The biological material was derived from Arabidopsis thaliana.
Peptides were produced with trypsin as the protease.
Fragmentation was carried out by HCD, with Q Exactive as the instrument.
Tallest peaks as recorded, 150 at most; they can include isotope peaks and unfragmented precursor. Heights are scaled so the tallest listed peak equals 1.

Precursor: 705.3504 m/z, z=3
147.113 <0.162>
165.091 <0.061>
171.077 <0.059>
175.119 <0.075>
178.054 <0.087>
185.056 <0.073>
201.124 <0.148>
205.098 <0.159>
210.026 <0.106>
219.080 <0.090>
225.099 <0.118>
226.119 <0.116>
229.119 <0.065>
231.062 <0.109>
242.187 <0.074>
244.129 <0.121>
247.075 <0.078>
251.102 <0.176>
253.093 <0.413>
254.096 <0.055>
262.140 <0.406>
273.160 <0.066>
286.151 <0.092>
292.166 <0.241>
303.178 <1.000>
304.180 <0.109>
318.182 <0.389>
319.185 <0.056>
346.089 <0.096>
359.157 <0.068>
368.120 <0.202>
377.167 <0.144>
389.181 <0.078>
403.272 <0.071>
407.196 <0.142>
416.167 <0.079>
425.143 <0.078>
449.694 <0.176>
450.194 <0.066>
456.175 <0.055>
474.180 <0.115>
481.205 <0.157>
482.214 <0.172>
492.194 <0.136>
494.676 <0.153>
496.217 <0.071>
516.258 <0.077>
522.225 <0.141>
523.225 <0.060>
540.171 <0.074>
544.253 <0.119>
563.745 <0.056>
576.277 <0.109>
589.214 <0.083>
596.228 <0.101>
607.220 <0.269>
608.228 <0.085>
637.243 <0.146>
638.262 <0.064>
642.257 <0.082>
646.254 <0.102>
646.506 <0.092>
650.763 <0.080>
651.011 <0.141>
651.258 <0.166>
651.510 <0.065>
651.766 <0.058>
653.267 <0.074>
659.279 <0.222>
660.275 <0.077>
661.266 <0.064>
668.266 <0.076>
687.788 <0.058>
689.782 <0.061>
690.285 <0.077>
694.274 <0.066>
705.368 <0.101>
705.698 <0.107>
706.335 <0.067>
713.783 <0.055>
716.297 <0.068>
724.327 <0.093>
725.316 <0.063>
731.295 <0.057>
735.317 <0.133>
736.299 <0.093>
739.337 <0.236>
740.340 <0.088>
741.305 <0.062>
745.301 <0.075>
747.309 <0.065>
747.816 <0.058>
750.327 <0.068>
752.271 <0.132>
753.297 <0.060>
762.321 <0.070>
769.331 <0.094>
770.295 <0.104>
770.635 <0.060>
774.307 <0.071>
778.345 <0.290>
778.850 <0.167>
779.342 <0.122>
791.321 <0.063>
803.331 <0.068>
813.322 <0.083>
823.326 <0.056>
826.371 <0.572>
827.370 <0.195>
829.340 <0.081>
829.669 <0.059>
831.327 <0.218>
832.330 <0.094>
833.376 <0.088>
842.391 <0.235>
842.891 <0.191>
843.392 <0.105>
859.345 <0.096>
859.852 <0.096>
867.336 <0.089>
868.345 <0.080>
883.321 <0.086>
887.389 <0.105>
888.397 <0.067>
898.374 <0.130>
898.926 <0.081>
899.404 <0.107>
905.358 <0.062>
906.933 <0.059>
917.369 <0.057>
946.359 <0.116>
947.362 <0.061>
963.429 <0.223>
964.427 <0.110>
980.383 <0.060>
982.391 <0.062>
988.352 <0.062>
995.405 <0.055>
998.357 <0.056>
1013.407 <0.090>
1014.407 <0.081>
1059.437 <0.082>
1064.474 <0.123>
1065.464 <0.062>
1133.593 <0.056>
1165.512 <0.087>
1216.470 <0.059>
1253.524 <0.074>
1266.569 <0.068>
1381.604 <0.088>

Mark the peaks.
175.12 (y1), 303.18 (y2), 576.28 (y5), 739.34 (y6), 826.37 (y7), 963.43 (y8), 482.21 (y8^2), 1064.47 (y9), 1165.51 (y10), 1266.57 (y11), 778.35 (y14^2), 842.39 (y15^2), 898.93 (y16^2), 205.10 (b2), 318.18 (b3), 286.15 (y2-NH3), 769.33 (y14-H2O^2), 1133.59 (b11-H2O), 304.18 (y2+i), 319.19 (b3+i), 740.34 (y6+i), 778.85 (y14^2+i), 827.37 (y7+i), 842.89 (y15^2+i), 843.39 (y15^2+2i), 964.43 (y8+i)

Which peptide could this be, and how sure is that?
FGIIKGTMTTTHSYTGDQR, 0.99

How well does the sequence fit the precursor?
The mass error is +1.5 ppm, as the calculated m/z is 705.3494.

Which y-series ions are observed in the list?
y1, y2, y5, y6, y7, y8, y9, y10, y11, y14, y15 and y16.